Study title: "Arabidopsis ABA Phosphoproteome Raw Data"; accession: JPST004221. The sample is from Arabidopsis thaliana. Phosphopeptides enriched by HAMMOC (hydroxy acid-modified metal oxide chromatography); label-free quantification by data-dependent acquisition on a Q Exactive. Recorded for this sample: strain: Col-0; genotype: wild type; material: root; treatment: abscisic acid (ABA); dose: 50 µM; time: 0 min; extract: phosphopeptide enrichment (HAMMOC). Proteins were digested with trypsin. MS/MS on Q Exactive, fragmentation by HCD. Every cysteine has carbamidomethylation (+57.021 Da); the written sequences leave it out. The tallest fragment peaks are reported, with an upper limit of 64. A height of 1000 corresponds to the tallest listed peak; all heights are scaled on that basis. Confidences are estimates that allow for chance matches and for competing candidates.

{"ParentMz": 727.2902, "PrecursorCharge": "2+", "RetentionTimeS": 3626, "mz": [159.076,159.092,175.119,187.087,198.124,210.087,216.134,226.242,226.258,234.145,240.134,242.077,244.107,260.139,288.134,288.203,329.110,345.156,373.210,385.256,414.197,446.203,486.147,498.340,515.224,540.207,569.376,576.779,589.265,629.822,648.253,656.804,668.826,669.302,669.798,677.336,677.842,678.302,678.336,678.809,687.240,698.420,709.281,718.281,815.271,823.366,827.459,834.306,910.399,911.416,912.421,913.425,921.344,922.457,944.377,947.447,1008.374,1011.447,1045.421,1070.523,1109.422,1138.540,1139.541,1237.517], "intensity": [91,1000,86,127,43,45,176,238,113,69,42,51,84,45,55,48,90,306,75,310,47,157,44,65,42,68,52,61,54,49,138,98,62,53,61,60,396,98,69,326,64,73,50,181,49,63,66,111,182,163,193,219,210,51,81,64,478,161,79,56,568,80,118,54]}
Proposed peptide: TGWTSSFM[Oxidation]S[Phospho]PEK, almost certain
Formula: C60H89N14O24PS
Peak identities: immonium W at 159.09 | y9 at 1109.42 | y8 at 1008.37 | b3 at 345.16 | y7 at 921.34 | y8-H3PO4 at 910.40 | parent-H2O(2+) at 718.28 | y9-H3PO4 at 1011.45 | b4 at 446.20 | y10(2+) at 648.25 | y6 at 834.31 | parent-H3PO4(2+) at 678.30 | b2 at 159.08 | internal GW at 244.11 | y8-CH4SO at 944.38 | y9-CH4SO at 1045.42 | y3 at 373.21 | y4 at 540.21 | y5 at 687.24 | y7-H3PO4 at 823.37 | internal WT at 288.13 | y5-H3PO4 at 589.27 | internal WT-CO at 260.14 | b5-H2O at 515.22